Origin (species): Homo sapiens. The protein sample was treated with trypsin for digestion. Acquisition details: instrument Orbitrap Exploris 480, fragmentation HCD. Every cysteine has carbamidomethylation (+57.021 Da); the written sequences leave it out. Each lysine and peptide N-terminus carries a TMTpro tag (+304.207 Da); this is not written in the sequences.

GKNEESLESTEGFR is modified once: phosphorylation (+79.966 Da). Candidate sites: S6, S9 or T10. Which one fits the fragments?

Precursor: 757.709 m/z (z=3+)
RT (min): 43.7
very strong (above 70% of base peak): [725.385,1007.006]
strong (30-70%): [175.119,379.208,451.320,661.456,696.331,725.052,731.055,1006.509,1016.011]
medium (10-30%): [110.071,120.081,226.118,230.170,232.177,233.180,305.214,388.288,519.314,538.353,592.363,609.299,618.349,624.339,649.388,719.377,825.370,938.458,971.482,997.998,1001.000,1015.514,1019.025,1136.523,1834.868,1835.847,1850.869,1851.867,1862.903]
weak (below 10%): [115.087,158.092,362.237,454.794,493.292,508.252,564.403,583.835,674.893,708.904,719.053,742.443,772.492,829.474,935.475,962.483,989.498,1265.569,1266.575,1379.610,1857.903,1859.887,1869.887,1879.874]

With the modification on S6 there is a fit to y6 at 696.331 and y7 at 825.370; with it on S9 there is not. On the basis of y5 at 609.299, y6 at 696.331 and y7 at 825.370, the site that fits is S6, not T10. S6 is the site: GKNEES[+79.9663]LESTEGFR.

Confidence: firm
Matched peaks:
120.081  imm(F)
158.092  y1-NH3
175.119  y1
305.214  intact tag
362.237  b1
379.208  y3
454.794  b3(2+)
508.252  y4
519.314  b4(2+)
583.835  b5(2+)
609.299  y5
618.349  b6-H3PO4(2+)
674.893  b7-H3PO4(2+)
696.331  y6
725.052  precursor-H3PO4(3+)
725.385  precursor-H3PO4(3+) iso1
825.370  y7
938.458  y8
1136.523  y10-H3PO4
1265.569  y11-H3PO4
1266.575  y11-H3PO4 iso1
1379.610  y12-H3PO4